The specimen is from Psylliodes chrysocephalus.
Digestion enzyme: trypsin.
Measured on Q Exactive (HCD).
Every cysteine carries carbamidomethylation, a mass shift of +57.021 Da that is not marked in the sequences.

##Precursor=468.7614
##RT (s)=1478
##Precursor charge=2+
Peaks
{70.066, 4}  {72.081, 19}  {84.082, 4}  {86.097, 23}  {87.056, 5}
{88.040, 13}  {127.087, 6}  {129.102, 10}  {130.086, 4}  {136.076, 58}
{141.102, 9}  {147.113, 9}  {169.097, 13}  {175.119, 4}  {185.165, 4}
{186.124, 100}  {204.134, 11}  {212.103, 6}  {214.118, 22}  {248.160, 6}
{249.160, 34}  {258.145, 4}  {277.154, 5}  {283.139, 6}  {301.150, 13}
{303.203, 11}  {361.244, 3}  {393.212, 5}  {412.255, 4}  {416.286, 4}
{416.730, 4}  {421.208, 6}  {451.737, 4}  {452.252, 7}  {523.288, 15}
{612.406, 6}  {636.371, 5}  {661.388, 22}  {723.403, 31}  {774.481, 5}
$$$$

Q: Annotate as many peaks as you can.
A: 147.113 y1, 204.134 y2, 303.203 y3, 523.288 y5, 636.371 y6, 723.403 y7, 214.118 b2, 301.150 b3, 129.102 y1-18, 130.086 y1-17, 283.139 b3-18, 87.056 a1, 186.124 a2, 258.145 int(SIG), 421.208 int(SIGY), 72.081 Imm-V, 84.082 Imm-K-17, 86.097 Imm-L/I, 136.076 Imm-Y

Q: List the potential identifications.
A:
  NVSIGYVGK - high

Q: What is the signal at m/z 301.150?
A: Ion b3 is the peak at m/z 301.150: the first 3 residues (NVS), charge 1+.

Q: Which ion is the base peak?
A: What appears at m/z 186.124 is a2, namely the first 2 residues (NV), charge 1+, minus CO.

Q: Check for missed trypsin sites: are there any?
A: Zero missed sites.

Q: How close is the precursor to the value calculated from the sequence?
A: By calculation the m/z is 468.7611, which means an error of +0.7 ppm.